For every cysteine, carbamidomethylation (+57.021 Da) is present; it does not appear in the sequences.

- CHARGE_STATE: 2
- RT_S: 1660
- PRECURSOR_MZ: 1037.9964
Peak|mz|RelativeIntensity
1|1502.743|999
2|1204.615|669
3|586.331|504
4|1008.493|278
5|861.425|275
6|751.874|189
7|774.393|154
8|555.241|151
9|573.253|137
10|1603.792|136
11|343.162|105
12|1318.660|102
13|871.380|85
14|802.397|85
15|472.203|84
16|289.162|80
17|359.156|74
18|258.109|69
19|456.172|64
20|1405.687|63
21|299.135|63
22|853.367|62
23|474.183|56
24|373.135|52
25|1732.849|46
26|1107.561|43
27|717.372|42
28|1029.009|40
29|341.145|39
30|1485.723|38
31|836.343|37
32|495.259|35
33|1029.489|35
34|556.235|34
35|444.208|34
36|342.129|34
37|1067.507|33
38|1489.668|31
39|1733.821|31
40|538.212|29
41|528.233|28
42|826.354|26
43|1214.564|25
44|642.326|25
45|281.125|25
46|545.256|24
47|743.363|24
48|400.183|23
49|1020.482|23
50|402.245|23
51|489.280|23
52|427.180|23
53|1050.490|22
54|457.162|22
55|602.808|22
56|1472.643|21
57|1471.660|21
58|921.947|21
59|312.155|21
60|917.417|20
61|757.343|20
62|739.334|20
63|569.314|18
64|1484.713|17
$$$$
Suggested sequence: VDQETPSNPVFSGMPSINR
Certainty: near certain
Elemental formula: C88H139N25O31S
Error: -0.3 ppm
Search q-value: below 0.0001
Protein match: MYXO-CTERM domain-containing protein (MXAN_5453, Q1D177)
Protein's organism: Myxococcus xanthus
Neutral mass: 2073.978 Da
Assignments: {"y_2+": 289.162, "y_3+": 402.245, "y_4+": 489.280, "y_5+": 586.331, "y_6+": 717.372, "y_7+": 774.393, "y_8+": 861.425, "y_9+": 1008.493, "y_10+": 1107.561, "y_11+": 1204.615, "y_11++": 602.808, "y_12+": 1318.660, "y_13+": 1405.687, "y_14+": 1502.743, "y_14++": 751.874, "y_15+": 1603.792, "y_15++": 802.397, "y_16+": 1732.849, "b_3+": 343.162, "b_4+": 472.203, "b_5+": 573.253, "b_7+": 757.343, "b_8+": 871.380, "b_10+": 1067.507, "b_11+": 1214.564, "b_14+": 1489.668, "y_14-NH3+": 1485.723, "y_14-NH3++": 743.363, "y_17-H2O++": 921.947, "b_5-H2O+": 555.241, "b_8-H2O+": 853.367, "b_14-H2O+": 1471.660, "b_14-NH3+": 1472.643, "a_4+": 444.208, "a_5+": 545.256, "precursor-NH3++": 1029.489, "QE internal": 258.109, "PSN-H2O internal": 281.125, "PSN internal": 299.135, "QET-H2O internal": 341.145, "QET internal": 359.156, "DQE internal": 373.135, "TPSN internal": 400.183, "DQET internal": 474.183, "PSNPV internal": 495.259, "PSNPVF internal": 642.326}

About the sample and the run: The biological material was derived from Myxococcus xanthus DK 1622. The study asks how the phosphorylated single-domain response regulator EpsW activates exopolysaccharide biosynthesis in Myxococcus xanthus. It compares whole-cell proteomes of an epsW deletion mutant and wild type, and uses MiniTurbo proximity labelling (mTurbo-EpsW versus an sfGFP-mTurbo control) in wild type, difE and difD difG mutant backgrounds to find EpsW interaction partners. Sample details: strain: DK1622 background; material: cells. The enzyme used for digestion was trypsin. Instrument and fragmentation method: Orbitrap Exploris 480, HCD.